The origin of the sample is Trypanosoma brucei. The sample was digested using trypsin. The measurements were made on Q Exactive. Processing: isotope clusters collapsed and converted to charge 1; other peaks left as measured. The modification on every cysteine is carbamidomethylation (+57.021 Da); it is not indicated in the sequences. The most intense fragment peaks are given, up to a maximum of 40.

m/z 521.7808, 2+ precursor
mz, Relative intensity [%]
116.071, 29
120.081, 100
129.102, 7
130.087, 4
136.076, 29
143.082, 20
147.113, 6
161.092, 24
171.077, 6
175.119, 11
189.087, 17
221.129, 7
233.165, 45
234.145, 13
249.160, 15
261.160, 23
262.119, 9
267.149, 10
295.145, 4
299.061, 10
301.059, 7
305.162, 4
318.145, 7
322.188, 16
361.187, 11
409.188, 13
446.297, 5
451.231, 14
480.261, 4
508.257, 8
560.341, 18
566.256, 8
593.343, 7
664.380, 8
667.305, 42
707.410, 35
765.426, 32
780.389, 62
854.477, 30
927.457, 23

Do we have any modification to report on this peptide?
The answer is no.

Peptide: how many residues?
9 amino acid residues.

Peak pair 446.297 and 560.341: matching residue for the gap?
Spacing 114.044 -> asparagine (N), residue mass 114.043.

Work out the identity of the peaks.
147.11 [y1 +K] | 234.15 [y2 +S] | 446.30 [y4 +VL] | 560.34 [y5 +N] | 707.41 [y6 +F] | 854.48 [y7 +F] | 189.09 [b2 +ST] | 129.10 [y1-H2O] | 130.09 [y1-NH3] | 171.08 [b2-H2O] | 318.15 [b3-H2O] | 161.09 [a2] | 361.19 [internal FNV] | 409.19 [internal FFN] | 508.26 [internal FFNV] | 120.08 [imm(F)]

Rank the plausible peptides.
STFFNVLSK
Estimated probability: 99%
Other possibilities: none close

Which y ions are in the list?
y1, y2, y4, y5, y6 and y7.

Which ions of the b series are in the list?
b2.